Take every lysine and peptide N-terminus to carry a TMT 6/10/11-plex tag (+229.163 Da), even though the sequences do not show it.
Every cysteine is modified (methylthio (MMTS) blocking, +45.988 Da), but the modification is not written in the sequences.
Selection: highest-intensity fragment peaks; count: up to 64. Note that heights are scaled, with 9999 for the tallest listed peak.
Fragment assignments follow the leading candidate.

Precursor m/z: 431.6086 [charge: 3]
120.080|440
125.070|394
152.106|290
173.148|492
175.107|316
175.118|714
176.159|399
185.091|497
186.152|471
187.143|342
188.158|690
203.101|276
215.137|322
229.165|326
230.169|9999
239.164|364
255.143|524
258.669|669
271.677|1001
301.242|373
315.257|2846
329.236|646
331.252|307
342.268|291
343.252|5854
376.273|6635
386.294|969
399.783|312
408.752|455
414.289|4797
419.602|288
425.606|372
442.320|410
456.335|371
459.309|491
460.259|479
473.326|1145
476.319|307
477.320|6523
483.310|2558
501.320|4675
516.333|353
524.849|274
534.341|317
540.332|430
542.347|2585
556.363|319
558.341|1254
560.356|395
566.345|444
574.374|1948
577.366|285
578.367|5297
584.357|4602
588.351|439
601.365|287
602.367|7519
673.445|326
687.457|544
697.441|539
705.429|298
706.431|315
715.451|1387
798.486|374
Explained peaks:
| m/z | ion |
|---|---|
| 175.107 | int. TT-CO |
| 185.091 | int. TT-H2O |
| 187.143 | int. TL-CO |
| 203.101 | int. TT |
| 215.137 | int. TL |
| 230.169 | whole tag |
| 239.164 | y2++ |
| 315.257 | a1 |
| 343.252 | b1 |
| 376.273 | y1 |
| 386.294 | a2 |
| 414.289 | b2 |
| 425.606 | p-H2O+++ |
| 459.309 | y2-H2O |
| 473.326 | a3 |
| 477.320 | y2 |
| 483.310 | b3-H2O |
| 501.320 | b3 |
| 560.356 | y3-H2O |
| 574.374 | a4 |
| 578.367 | y3 |
| 584.357 | b4-H2O |
| 602.367 | b4 |
| 673.445 | y4-H2O |
| 687.457 | a5 |
| 697.441 | b5-H2O |
| 715.451 | b5 |
| 798.486 | b6-H2O |
Rank 1: LASTLTTK (very strong, 99%)
Mods: only the fixed ones
Chemical formula: C52[13C]8H107N11[15N]2O17
Theoretical neutral mass: 1291.8117 Da
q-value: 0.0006
Source protein: Cytochrome b-c1 complex subunit 2, mitochondrial (Uqcrc2, P32551)
Residues: 84-91
Precursor neutral mass: 1291.804 Da
Residues whose order the peaks leave open: none

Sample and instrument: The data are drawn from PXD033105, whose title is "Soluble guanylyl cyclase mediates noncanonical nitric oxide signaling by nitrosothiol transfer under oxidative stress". Species in the dataset: Mus musculus and Rattus norvegicus. The proteins had been digested by trypsin. The peptides were measured on Q Exactive HF.